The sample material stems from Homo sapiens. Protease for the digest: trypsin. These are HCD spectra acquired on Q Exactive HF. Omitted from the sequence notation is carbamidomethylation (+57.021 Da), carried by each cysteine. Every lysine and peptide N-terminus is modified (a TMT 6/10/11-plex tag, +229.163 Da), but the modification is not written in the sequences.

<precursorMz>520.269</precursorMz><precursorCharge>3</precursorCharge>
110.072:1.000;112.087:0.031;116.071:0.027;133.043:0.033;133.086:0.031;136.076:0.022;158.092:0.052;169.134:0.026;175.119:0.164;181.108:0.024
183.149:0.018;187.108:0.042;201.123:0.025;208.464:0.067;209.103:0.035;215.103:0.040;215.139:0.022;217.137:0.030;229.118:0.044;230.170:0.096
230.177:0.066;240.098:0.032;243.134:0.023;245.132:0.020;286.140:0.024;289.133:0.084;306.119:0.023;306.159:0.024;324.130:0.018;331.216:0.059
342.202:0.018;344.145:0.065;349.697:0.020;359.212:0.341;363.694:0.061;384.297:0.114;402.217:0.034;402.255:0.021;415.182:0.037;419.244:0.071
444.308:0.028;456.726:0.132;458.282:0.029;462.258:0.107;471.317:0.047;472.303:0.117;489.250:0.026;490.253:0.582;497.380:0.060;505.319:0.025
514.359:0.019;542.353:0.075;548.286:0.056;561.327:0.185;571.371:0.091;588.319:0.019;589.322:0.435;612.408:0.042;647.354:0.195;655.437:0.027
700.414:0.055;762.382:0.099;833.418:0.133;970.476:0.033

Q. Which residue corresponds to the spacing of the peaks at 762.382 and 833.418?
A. Observed 71.036, residue mass 71.037, matched to alanine (A).

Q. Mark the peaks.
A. 175.119 (y1 +R) | 306.159 (y2 +M) | 419.244 (y3 +L) | 548.286 (y4 +E) | 647.354 (y5 +V) | 762.382 (y6 +D) | 833.418 (y7 +A) | 970.476 (y8 +H) | 359.212 (b1 +E) | 490.253 (b2 +M) | 589.322 (b3 +V) | 363.694 (b4++ +H) | 456.726 (b6++ +AD) | 158.092 (y1-NH3) | 289.133 (y2-NH3) | 402.217 (y3-NH3) | 331.216 (a1) | 462.258 (a2) | 561.327 (a3) | 181.108 (int(HA-CO)) | 187.108 (int(DV-CO)) | 201.123 (int(VE-CO)) | 209.103 (int(HA)) | 215.103 (int(DV)) | 215.139 (int(EL-CO)) | 217.137 (int(LM-CO)) | 229.118 (int(VE)) | 243.134 (int(EL)) | 245.132 (int(LM)) | 286.140 (int(ADV)) | 324.130 (int(HAD)) | 342.202 (int(VEL)) | 344.145 (int(DVE)) | 415.182 (int(ADVE)) | 110.072 (H immonium) | 112.087 (R-NH3 immonium) | 230.170 (tag ion)

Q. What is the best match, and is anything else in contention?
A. EMVHADVELMR - 99%

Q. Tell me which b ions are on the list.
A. b1, b2, b3, b4 and b6.

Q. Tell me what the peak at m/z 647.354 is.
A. The ion at m/z 647.354 is y5, corresponding to the last 5 residues (VELMR), charge 1+.

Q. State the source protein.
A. GDP-mannose 4,6 dehydratase (GMDS, O60547), residues 357 to 367.

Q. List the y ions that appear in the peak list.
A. y1, y2, y3, y4, y5, y6, y7 and y8.